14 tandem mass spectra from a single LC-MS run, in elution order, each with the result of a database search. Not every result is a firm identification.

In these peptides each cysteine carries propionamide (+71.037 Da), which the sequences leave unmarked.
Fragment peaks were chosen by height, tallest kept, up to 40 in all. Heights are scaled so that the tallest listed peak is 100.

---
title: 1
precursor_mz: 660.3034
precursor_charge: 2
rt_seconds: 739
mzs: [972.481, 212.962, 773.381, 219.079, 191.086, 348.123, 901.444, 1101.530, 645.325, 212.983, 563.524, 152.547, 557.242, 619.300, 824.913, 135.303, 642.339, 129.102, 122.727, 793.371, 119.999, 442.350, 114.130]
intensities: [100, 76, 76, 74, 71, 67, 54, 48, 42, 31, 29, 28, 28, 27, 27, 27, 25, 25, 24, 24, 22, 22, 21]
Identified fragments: 645.33 -> y6, 773.38 -> y7 +Q, 901.44 -> y8 +Q, 972.48 -> y9 +A, 1101.53 -> y10 +E, 219.08 -> b2 +M(+15.99)A, 348.12 -> b3 +E, 191.09 -> a2
Hits:
1. M(+15.99)AEAQQENGGLR [0.90]
Calculated monoisotopic mass: 1318.5936 Da; Precursor mass error: -1.0 ppm; Source protein: Kinesin family member 13B (KIF13B, A0A3Q1NM85); Protein positions: 1639-1650; Species: Bos taurus

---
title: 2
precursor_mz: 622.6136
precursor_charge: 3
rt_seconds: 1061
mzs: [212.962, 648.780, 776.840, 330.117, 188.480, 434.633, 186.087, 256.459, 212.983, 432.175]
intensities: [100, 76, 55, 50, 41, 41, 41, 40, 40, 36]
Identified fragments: 648.78 -> y10++, 776.84 -> y12++ +QQ, 186.09 -> b3 +GAG
Hits:
1. GAGQQQSQEM(+15.99)MEVDRR [0.30]
2. GAGQQQSQEMM(+15.99)EVDRR [0.30]
3. anything else [0.40]
Positional isomers that this scan does not fully resolve.

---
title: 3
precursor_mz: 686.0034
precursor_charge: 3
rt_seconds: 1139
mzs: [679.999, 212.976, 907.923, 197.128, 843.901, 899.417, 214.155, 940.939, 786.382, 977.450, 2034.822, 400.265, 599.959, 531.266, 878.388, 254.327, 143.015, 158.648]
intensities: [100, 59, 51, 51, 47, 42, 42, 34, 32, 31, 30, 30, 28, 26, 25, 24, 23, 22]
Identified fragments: 878.39 -> y8, 977.45 -> y9 +V, 786.38 -> y14++, 843.90 -> y15++ +D, 907.92 -> y16++ +Q, 899.42 -> y16-NH3++, 531.27 -> b9-H2O++, 214.16 -> a2, 680.00 -> precursor-H2O+++
Hits:
1. QIQDSEHIKVENSEQGSK [0.90]
Calculated monoisotopic mass: 2054.9869 Da; Precursor mass error: +0.7 ppm; Source protein: Myosin light chain kinase, smooth muscle (MYLK, Q28824); Protein positions: 537-554; Species: Bos taurus

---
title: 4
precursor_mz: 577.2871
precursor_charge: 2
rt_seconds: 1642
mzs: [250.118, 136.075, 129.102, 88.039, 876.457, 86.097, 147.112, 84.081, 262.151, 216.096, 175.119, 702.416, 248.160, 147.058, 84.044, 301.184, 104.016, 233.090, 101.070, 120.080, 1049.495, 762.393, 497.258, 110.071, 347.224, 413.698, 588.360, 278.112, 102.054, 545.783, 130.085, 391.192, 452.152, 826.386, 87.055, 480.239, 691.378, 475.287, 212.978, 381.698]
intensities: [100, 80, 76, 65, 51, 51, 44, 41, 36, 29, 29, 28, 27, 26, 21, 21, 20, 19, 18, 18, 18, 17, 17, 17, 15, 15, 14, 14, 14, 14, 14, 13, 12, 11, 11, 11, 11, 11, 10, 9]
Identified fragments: 147.11 -> y1 +K, 248.16 -> y2 +T, 347.22 -> y3 +V, 475.29 -> y4 +Q, 588.36 -> y5 +I, 702.42 -> y6 +N, 876.46 -> y7 +C, 278.11 -> b2 +NY, 452.15 -> b3 +C, 129.10 -> y1-H2O, 130.09 -> y1-NH3, 87.06 -> a1, 250.12 -> a2, 84.04 -> immonium Q-NH3, 84.08 -> immonium K-NH3, 86.10 -> immonium L/I, 101.07 -> immonium Q, 136.08 -> immonium Y
Hits:
1. NYCNIQVTK [0.99]
Calculated monoisotopic mass: 1152.5597 Da; Precursor mass error: -0.1 ppm; Source protein: Coatomer subunit delta (ARCN1, P53619); Protein positions: 477-485; Species: Bos taurus

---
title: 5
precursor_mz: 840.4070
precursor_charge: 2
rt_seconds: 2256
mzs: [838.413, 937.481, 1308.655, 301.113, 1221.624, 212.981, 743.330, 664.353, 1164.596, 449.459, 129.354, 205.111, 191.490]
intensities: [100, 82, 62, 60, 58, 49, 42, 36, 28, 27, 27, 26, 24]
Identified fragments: 664.35 -> y6, 838.41 -> y8 +SS, 937.48 -> y9 +V, 1164.60 -> y11 +NL, 1221.62 -> y12 +G, 1308.66 -> y13 +S, 301.11 -> b3 +DAN, 743.33 -> b8
Hits:
1. DANASGNLVSSSSTLEK [0.90]
Calculated monoisotopic mass: 1678.8010 Da; Precursor mass error: -0.9 ppm; Source protein: Pro-apoptotic WT1 regulator (PAWR, A0AAA9SBK0); Protein positions: 258-274; Species: Bos taurus

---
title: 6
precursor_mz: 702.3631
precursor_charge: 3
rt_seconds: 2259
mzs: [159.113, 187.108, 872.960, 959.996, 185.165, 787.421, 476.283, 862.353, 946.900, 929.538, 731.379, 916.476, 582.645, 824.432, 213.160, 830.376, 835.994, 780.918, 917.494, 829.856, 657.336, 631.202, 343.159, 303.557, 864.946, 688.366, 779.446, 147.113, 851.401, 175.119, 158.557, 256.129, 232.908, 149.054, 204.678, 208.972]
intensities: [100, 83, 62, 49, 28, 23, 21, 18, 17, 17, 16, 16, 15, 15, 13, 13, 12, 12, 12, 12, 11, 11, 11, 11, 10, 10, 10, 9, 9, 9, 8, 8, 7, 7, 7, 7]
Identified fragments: 175.12 -> y1 +R, 476.28 -> y4 +LST, 787.42 -> y7 +PVD, 731.38 -> y14++, 780.92 -> y15++ +V, 824.43 -> y16++ +S, 872.96 -> y17++ +P, 916.48 -> y18++ +S, 960.00 -> y19++ +S, 187.11 -> b2 +SV, 256.13 -> b3-H2O, 343.16 -> b4-H2O, 159.11 -> a2
Hits:
1. SVSSPSVSSGTVDKPVDLSTR [0.90]
Calculated monoisotopic mass: 2104.0648 Da; Precursor mass error: +1.3 ppm; Source protein: E3 SUMO-protein ligase RanBP2 (RANBP2, P48820); Protein positions: 668-688; Species: Bos taurus

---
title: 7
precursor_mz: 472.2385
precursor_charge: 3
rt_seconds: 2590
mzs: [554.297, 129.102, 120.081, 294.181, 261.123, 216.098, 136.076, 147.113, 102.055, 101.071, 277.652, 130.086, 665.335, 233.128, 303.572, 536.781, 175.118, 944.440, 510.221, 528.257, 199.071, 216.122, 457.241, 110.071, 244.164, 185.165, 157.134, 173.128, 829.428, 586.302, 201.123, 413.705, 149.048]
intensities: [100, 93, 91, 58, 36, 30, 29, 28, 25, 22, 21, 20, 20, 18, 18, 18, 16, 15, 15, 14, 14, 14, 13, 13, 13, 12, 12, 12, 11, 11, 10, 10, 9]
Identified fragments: 147.11 -> y1 +K, 294.18 -> y2 +F, 457.24 -> y3 +Y, 554.30 -> y4 +P, 277.65 -> y4++, 829.43 -> y6 +FQ, 944.44 -> y7 +D, 536.78 -> y8++ +K, 586.30 -> y9++ +V, 129.10 -> y1-H2O, 130.09 -> y1-NH3, 665.34 -> y5-NH3, 528.26 -> y8-NH3++, 216.10 -> a2, 233.13 -> int. PY-CO, 261.12 -> int. PY, 101.07 -> immonium Q, 102.06 -> immonium E, 120.08 -> immonium F, 136.08 -> immonium Y
Hits:
1. NEVKDFQPYFK [0.99]
Calculated monoisotopic mass: 1413.6929 Da; Precursor mass error: +0.6 ppm; Source protein: Peroxiredoxin-like 2A (PRXL2A, Q3ZBK2); Protein positions: 108-118; Species: Bos taurus

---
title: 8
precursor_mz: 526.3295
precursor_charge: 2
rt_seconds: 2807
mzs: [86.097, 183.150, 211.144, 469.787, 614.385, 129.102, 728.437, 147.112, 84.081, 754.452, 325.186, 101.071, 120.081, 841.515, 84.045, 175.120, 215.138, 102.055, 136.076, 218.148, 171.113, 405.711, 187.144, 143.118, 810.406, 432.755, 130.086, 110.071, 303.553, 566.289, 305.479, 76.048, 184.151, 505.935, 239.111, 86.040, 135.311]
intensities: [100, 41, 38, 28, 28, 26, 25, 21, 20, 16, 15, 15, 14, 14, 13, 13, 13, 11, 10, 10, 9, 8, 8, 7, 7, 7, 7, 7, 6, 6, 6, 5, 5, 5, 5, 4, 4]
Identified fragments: 147.11 -> y1 +K, 218.15 -> y2 +A, 614.39 -> y6, 728.44 -> y7 +N, 841.52 -> y8 +L, 469.79 -> y9++ +P, 211.14 -> b2 +LP, 129.10 -> y1-H2O, 130.09 -> y1-NH3, 183.15 -> a2, 143.12 -> int. VA-CO, 171.11 -> int. VA, 325.19 -> int. PLN, 84.08 -> immonium K-NH3, 86.10 -> immonium L/I, 184.15 -> a2 M+1
Hits:
1. LPLNPSLVAK [0.99]
Calculated monoisotopic mass: 1050.6437 Da; Precursor mass error: +0.7 ppm; Source protein: Phosphatidylinositol 4-phosphate 3-kinase C2 domain-containing subunit alpha (PIK3C2A, E1BE68); Protein positions: 1095-1104; Species: Bos taurus

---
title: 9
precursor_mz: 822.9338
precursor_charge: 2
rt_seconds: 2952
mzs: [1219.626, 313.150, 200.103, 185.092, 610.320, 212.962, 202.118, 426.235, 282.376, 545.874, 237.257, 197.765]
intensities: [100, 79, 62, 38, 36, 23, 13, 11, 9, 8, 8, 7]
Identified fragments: 1219.63 -> y10, 610.32 -> y10++, 185.09 -> b2 +(+42.01)-AA, 313.15 -> b3 +Q, 426.24 -> b4 +I, 200.10 -> int. AQ
Hits:
1. (+42.01)-AAQIPESDQIKQFK [0.60]
2. anything else [0.40]

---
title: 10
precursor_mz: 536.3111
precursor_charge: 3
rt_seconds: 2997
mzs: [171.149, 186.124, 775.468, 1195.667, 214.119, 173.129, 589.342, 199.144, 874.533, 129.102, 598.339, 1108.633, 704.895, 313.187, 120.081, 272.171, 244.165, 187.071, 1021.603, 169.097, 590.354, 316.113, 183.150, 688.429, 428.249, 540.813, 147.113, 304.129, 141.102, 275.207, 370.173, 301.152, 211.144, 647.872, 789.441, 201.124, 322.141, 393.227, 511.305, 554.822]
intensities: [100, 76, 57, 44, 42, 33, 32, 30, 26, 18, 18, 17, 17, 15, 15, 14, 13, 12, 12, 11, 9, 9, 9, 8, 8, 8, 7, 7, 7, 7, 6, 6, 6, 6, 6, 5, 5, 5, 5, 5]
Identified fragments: 147.11 -> y1 +K, 275.21 -> y2 +K, 688.43 -> y6, 775.47 -> y7 +S, 874.53 -> y8 +V, 1021.60 -> y9 +F, 511.31 -> y9++, 1108.63 -> y10 +S, 554.82 -> y10++, 1195.67 -> y11 +S, 598.34 -> y11++, 647.87 -> y12++ +V, 704.90 -> y13++ +N, 199.14 -> b2 +VV, 313.19 -> b3 +N, 129.10 -> y1-H2O, 171.15 -> a2, 173.13 -> int. SL-CO, 186.12 -> int. VN-CO, 201.12 -> int. SL, 214.12 -> int. VN, 301.15 -> int. NVS, 304.13 -> int. SSF-H2O, 322.14 -> int. SSF, 120.08 -> immonium F
Hits:
1. VVNVSSFVSVNSLKK [0.99]
Calculated monoisotopic mass: 1605.9090 Da; Precursor mass error: +1.5 ppm; Source protein: Carbonyl reductase [NADPH] 1 (CBR1, Q3SZD7); Protein positions: 135-149; Species: Bos taurus

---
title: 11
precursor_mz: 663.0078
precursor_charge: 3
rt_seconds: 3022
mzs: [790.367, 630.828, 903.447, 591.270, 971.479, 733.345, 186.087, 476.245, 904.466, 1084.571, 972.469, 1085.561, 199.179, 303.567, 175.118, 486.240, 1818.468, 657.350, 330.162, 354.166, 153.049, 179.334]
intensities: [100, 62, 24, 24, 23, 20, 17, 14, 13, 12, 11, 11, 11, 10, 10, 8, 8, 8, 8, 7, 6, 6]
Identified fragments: 175.12 -> y1 +R, 476.25 -> y4 +EAT, 591.27 -> y5 +D, 733.35 -> y7 +AA, 790.37 -> y8 +G, 903.45 -> y9 +L, 186.09 -> b2 +AN, 971.48 -> b9, 486.24 -> b9++, 1084.57 -> b10 +L, 330.16 -> int. SEL
Hits:
1. ANLEKAQSELLGAADEATR [0.90]
Calculated monoisotopic mass: 1986.0018 Da; Precursor mass error: -0.1 ppm; Source protein: ATP synthase F(1) complex subunit delta, mitochondrial (ATP5F1D, P05630); Protein positions: 132-150; Species: Bos taurus

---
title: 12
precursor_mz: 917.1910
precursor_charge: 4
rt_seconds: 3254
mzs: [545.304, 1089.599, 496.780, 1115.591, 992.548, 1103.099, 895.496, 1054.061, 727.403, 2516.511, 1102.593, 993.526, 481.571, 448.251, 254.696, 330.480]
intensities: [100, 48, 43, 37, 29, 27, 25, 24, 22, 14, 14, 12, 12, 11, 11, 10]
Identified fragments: 727.40 -> y6, 895.50 -> y8 +PA, 448.25 -> y8++, 992.55 -> y9 +P, 496.78 -> y9++, 1089.60 -> y10 +P, 545.30 -> y10++, 1054.06 -> y20++, 1102.59 -> y21++ +P, 1103.10 -> y21++ M+1
Hits:
1. SEGEGEAASADDGTANPPGAGPKPWQVPPPAPEVQVR [0.60]
2. anything else [0.40]

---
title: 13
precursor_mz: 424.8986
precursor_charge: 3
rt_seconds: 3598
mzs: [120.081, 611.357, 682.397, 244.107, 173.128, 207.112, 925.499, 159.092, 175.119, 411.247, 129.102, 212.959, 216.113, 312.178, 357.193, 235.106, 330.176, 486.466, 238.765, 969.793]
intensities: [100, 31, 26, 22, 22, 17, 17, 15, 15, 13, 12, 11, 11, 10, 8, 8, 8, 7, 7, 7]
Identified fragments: 175.12 -> y1 +R, 312.18 -> y2 +H, 411.25 -> y3 +V, 611.36 -> y5 +SL, 682.40 -> y6 +A, 925.50 -> y8 +GW, 235.11 -> b2 +FS, 330.18 -> b3-H2O, 207.11 -> a2, 216.11 -> int. GW-CO, 244.11 -> int. GW, 357.19 -> int. LGW, 120.08 -> immonium F, 159.09 -> immonium W
Hits:
1. FSLGWASLVHR [0.99]
Calculated monoisotopic mass: 1271.6775 Da; Precursor mass error: -2.8 ppm; Source protein: Mitofusin 1 (MFN1, F1MPL1); Protein positions: 524-534; Species: Bos taurus

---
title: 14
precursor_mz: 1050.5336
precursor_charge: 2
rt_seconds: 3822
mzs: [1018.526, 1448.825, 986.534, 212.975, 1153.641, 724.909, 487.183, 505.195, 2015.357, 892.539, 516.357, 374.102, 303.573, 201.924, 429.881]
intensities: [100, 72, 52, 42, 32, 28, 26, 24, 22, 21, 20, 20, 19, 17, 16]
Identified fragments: 892.54 -> y9, 1153.64 -> y11 +NF, 1448.83 -> y14 +PVV, 724.91 -> y14++, 505.20 -> b4, 374.10 -> b3-H2O, 487.18 -> b4-H2O, 1018.53 -> precursor-CH4SO++
Hits:
1. (+42.01)-M(+15.99)DSLM(+15.99)PVVNFGPGPAKLPR [0.60]
2. anything else [0.40]

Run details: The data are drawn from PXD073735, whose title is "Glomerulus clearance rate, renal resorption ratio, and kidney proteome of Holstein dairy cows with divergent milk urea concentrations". Source organism: Bos taurus. The sample: strain: German Holstein; material: kidney cortex and medulla; medium: total mixed ration, 15% crude protein. The protease used was trypsin. Acquisition instrument: Q Exactive HF.